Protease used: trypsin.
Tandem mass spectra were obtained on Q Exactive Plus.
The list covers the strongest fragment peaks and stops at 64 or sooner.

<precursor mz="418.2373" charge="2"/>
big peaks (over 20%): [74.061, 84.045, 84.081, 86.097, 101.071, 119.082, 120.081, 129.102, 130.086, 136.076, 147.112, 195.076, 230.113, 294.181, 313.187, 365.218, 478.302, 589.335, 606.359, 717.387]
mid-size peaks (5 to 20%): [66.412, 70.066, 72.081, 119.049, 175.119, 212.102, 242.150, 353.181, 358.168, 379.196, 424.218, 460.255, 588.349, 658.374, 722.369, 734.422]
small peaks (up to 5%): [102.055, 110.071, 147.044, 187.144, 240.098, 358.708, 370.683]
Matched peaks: 74.06: a1, 84.05: immonium Q-NH3, 84.08: immonium K-NH3, 86.10: immonium L/I, 101.07: immonium Q, 120.08: immonium F, 129.10: y1-H2O, 130.09: y1-NH3, 147.11: y1, 212.10: b2-H2O, 230.11: b2, 242.15: int QL, 294.18: y2, 313.19: int QLA, 358.17: b3, 365.22: y3, 460.26: int QLAF, 478.30: y4, 589.34: y5-NH3, 606.36: y5, 717.39: y6-NH3, 734.42: y6
Candidates:
1. TQQLAFK - 99%
Mods: none
Formula: C38H62N10O11
Theoretical neutral mass: 834.4600 Da
Precursor error: +0.1 ppm
Matched intensity: 70%
Bond coverage: 6 of 6
Cleavage: one end was not made by the enzyme
Order not fixed by the main ion series: none